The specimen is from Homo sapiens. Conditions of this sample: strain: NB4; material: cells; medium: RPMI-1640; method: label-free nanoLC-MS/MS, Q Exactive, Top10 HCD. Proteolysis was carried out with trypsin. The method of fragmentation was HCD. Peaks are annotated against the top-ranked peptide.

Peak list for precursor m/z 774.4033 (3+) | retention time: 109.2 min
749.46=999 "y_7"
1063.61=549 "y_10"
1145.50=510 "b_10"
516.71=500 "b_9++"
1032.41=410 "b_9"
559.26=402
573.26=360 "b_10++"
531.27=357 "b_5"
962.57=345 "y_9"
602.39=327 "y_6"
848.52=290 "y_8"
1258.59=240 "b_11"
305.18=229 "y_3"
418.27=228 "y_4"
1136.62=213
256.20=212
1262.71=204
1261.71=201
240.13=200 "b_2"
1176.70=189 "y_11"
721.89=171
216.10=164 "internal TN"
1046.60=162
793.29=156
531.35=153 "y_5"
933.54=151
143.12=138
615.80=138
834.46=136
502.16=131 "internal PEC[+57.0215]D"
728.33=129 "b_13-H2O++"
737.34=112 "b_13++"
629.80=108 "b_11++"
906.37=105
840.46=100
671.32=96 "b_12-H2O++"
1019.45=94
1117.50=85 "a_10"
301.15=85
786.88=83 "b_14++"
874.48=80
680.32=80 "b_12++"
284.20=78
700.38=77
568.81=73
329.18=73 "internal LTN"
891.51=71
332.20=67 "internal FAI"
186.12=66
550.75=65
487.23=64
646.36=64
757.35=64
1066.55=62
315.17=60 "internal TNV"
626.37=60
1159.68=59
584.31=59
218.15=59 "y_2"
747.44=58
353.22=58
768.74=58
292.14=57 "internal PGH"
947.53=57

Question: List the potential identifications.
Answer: [-17.0265]-QKPGHPEC[+57.0215]DILTNVFAILSAK
Conf.: 99%

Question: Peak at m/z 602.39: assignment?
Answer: m/z 602.39 is assigned as y_6, that is, the last 6 residues (AILSAK), charge 1+.

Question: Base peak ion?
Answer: That's y_7 at m/z 749.46, in other words the last 7 residues (FAILSAK), charge 1+.

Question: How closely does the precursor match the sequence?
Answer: Error in ppm: -0.2 (calculated m/z 774.4035).